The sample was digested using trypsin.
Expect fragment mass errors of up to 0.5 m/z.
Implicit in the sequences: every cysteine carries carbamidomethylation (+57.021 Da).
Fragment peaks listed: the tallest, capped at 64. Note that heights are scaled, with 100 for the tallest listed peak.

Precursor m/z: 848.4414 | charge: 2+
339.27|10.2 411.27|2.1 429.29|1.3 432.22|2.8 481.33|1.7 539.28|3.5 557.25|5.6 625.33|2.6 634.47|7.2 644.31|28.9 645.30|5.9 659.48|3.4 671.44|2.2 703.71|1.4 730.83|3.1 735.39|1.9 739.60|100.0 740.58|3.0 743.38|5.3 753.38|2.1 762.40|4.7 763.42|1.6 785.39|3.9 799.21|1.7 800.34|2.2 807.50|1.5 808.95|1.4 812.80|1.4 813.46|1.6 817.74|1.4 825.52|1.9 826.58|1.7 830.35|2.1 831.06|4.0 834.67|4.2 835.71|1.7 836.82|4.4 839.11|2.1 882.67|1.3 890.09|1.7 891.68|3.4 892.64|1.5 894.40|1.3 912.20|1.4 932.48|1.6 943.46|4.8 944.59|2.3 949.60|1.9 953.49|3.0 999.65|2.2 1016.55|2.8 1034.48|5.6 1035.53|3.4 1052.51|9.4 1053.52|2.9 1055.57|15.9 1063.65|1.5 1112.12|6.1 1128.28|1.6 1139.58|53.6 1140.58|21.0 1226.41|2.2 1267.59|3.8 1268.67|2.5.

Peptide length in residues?
Length: 15 residues.

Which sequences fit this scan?
SMPIQPVVTVPDQER
Posterior probability: 99%

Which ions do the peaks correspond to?
739.60,y13 2+
1139.58,y10
644.31,y5
1140.58,y10 13C
1052.51,b10
634.47,y11 2+
645.30,y5 13C
1034.48,b10-H2O
557.25,b5
743.38,y6
943.46,y8
1267.59,y11
539.28,b5-H2O
953.49,b9
1053.52,b10 13C
432.22,y3
1268.67,y11 13C
944.59,y8 13C
753.38,b7
411.27,b4-H2O

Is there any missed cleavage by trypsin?
Zero missed sites.

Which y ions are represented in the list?
y3, y5, y6, y8, y10, y11 and y13.

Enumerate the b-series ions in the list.
b5, b7, b9 and b10.

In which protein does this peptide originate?
Lipoma HMGIC fusion partner-like 3 protein (A0A8W8LLZ8), residues 231 to 245.